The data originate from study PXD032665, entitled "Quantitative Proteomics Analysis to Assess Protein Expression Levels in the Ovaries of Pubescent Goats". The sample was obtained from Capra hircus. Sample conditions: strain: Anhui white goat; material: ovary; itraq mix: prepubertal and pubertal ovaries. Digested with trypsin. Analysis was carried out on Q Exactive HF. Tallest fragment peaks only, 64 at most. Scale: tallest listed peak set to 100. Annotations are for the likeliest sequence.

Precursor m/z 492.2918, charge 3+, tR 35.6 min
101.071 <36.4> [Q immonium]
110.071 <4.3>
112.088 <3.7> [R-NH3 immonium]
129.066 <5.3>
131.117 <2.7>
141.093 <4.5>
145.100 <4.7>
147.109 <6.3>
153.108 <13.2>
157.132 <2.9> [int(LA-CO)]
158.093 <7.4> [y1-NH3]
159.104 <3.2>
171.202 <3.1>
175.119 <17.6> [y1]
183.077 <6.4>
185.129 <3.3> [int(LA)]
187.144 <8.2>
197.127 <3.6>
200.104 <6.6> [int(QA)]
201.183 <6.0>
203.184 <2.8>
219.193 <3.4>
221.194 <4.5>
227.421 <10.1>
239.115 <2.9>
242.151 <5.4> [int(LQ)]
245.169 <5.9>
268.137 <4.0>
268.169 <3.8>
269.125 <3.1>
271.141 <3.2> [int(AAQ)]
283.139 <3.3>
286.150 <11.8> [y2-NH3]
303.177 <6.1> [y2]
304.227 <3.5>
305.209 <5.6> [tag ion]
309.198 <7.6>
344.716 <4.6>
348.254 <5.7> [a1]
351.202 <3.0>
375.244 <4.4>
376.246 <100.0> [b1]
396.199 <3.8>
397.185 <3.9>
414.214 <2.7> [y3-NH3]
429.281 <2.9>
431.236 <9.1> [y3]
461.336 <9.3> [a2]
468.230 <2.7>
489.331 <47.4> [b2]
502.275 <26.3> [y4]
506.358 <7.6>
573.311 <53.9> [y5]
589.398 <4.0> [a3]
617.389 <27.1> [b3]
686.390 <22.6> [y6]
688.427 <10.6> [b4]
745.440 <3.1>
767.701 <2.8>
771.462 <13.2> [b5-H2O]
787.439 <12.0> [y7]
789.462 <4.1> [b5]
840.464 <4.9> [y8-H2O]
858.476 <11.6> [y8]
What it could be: {"[+304.2054]-ALQATLAAQQR": "high"}
Molecular formula: C56[13C]7H111N20[15N]O19; Bond coverage: 10 of 10; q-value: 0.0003; Residues whose order the peaks leave open: none